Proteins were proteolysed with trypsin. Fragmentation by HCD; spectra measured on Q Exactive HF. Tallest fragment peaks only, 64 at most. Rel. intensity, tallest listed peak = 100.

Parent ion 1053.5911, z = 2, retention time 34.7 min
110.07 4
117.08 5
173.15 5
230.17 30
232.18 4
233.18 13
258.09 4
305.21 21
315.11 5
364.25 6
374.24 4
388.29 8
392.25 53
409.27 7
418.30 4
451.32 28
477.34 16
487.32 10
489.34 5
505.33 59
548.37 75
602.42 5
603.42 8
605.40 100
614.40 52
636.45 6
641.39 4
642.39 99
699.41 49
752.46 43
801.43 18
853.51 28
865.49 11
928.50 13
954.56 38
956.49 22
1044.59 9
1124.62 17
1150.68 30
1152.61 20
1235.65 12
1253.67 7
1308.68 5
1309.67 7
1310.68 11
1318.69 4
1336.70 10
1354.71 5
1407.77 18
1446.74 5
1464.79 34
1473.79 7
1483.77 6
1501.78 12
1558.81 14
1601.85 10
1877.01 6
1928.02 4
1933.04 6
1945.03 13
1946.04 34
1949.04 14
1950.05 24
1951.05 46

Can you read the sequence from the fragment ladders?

Precursor at m/z 1053.5911 and 2+, hence neutral mass 2105.168 Da.

y-ion ladder, read starting at the C-terminus, from H2O plus a proton (19.018):
y1 451.32: +432.30 = K(+304.21)
y2 548.37: +97.05 = P
y3 605.40: +57.03 = G
y4 752.46: +147.06 = F
y5 853.51: +101.05 = T
y6 954.56: +101.05 = T
y8 1150.68: +196.12 = a gap that may be P + V (this step gives no order)
y10 1407.77: +257.09 = a gap that may be C(+57.02) + P, or E + Q (this step gives no order)
y11 1464.79: +57.02 = G
y12 1601.85: +137.06 = H
Beyond the last y ion, up to the whole peptide (MH+): 504.32 = a gap that may be L/I + S, or T + V, after taking off the terminal +304.21 (this step gives no order)

b series from the N-terminal end, starting value H+ (1.007):
b1 392.25: +391.24 = S with the terminal +304.21
b2 505.33: +113.08 = L/I
b3 642.39: +137.06 = H
b4 699.41: +57.02 = G
b6 956.49: +257.08 = a gap that may be C(+57.02) + P (this step gives no order)
b8 1152.61: +196.12 = a gap that may be P + V (this step gives no order)
b9 1253.67: +101.06 = T
b10 1354.71: +101.04 = T
b11 1501.78: +147.07 = F
b12 1558.81: +57.03 = G
Gap between the last b ion and the whole peptide (MH+, less water): 529.35 = a gap that may be K(+304.21) + P (this step gives no order)

These steps get as far as [TMTpro]-SLHG(257.08 Da)(196.12 Da)TTFGPK[TMTpro], leaving the gaps open. Leu and Ile weigh the same, so both are written L.

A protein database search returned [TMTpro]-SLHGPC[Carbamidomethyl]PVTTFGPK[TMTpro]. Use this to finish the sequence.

PC[Carbamidomethyl] accounts for the 257.08 gap (calc. 257.083).
PV accounts for the 196.12 gap (calc. 196.121).
Whole peptide: calculated 2105.159 Da, measured 2105.168.

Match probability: 0.99
Matched peaks:
m/z 451.32: y1+
m/z 548.37: y2+
m/z 605.40: y3+
m/z 752.46: y4+
m/z 853.51: y5+
m/z 954.56: y6+
m/z 1150.68: y8+
m/z 1407.77: y10+
m/z 1464.79: y11+
m/z 1601.85: y12+
m/z 801.43: y12++
m/z 392.25: b1+
m/z 505.33: b2+
m/z 642.39: b3+
m/z 699.41: b4+
m/z 956.49: b6+
m/z 1152.61: b8+
m/z 1253.67: b9+
m/z 1354.71: b10+
m/z 1501.78: b11+
m/z 1558.81: b12+
m/z 487.32: b2-H2O+
m/z 1235.65: b9-H2O+
m/z 1336.70: b10-H2O+
m/z 1483.77: b11-H2O+
m/z 364.25: a1+
m/z 477.34: a2+
m/z 614.40: a3+
m/z 928.50: a6+
m/z 1124.62: a8+
m/z 1473.79: a11+
m/z 1044.59: p-H2O++
m/z 258.09: int PC[Carbamidomethyl]
m/z 315.11: int GPC[Carbamidomethyl]
m/z 110.07: imm H
m/z 305.21: tag ion